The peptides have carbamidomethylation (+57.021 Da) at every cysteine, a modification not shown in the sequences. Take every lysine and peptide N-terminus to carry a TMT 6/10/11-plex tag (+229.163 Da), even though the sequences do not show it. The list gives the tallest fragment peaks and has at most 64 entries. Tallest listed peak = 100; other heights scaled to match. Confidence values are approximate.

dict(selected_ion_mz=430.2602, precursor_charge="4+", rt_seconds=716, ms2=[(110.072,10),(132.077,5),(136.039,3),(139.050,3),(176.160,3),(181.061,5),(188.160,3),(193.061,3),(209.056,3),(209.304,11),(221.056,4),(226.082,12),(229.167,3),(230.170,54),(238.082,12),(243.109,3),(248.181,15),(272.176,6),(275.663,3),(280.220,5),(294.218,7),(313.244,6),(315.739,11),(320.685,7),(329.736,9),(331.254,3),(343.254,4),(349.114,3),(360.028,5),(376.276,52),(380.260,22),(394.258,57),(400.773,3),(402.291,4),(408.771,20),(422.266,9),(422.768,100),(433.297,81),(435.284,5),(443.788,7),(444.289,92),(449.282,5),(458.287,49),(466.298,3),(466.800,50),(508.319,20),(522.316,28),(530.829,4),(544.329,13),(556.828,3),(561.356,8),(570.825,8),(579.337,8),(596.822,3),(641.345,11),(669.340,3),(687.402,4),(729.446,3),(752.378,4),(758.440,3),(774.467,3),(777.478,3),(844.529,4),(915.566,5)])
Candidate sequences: {"KAEGAQNQGK": "firm, 99%"}
Formula: C65[13C]12H131N18[15N]3O22
Calculated monoisotopic mass: 1717.0091 Da
Mass error: +1.5 ppm
Explained intensity: 53%
Bond coverage: 9 of 9
Taxon: Homo sapiens
Observed mass: 1717.012 Da
Order taken from the database: none
Marked peaks: 230.17 -> tag ion; 243.11 -> int. QN; 294.22 -> b(1)^2; 329.74 -> b(2)^2; 376.28 -> y(1); 394.26 -> b(3)^2; 422.77 -> b(4)^2; 433.30 -> y(2); 449.28 -> b(5)-18^2; 458.29 -> b(5)^2; 522.32 -> b(6)^2; 544.33 -> y(3)-17; 561.36 -> y(3); 570.83 -> b(7)-17^2; 579.34 -> b(7)^2; 844.53 -> b(4); 915.57 -> b(5)

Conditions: Sample: Homo sapiens. Conditions of this sample: run type: fraction series; material: cells; fraction: 6. Peptides were produced with trypsin as the protease. Tandem mass spectra were obtained on Q Exactive HF by means of HCD fragmentation.